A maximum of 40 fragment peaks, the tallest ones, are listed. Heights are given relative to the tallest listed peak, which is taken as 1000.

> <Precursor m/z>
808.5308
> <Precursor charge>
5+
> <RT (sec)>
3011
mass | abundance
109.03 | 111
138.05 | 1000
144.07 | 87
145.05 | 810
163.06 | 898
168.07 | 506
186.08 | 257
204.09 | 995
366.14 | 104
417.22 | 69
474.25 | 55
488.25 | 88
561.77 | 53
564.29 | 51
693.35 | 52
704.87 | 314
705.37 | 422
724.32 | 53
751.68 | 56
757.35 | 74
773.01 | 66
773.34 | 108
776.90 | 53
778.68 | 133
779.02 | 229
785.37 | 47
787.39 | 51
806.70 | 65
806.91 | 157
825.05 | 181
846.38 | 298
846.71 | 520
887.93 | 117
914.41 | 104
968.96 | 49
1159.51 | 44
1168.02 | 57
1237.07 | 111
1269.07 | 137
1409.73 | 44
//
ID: (tmt)-RHEEGHM(ox)LN(HexNAc2Hex8)C(cam)TC(cam)FGQGR at M+2
P(correct): 90%
PTMs: a TMT 6/10/11-plex tag on the N-terminus, oxidation on M7, an N-glycan of composition HexNAc2Hex8 on N9, carbamidomethylation on C10 and carbamidomethylation on C12 | Monoisotopic mass: 4035.6228 Da | Cleavages seen: 5 of 16 | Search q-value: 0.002 | Neutral mass: 4037.618 Da (M+2 peak)
Assigned peaks: 417.22: y4 | 564.29: y5 | 724.32: y6 | 488.25: b6++ | 561.77: b7++ | 138.05: ox HexNAc fragment | 144.07: ox HexNAc fragment | 168.07: ox HexNAc-2H2O | 186.08: ox HexNAc-H2O | 204.09: ox HexNAc | 366.14: ox HexHexNAc | 778.68: Y0+++ | 846.38: Y1+++ | 1269.07: Y1++ | 779.02: Y0+++ isotope | 846.71: Y1+++ isotope

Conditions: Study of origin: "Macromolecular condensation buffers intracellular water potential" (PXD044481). The sample is from Mus musculus. Sample details: material: primary lung fibroblasts; tmt channels: control, hypoosmotic, hyperosmotic, low temperature, high temperature (duplicates) mixed in one run. Proteolysis: trypsin. MS2 spectra: HCD, acquired on Q Exactive.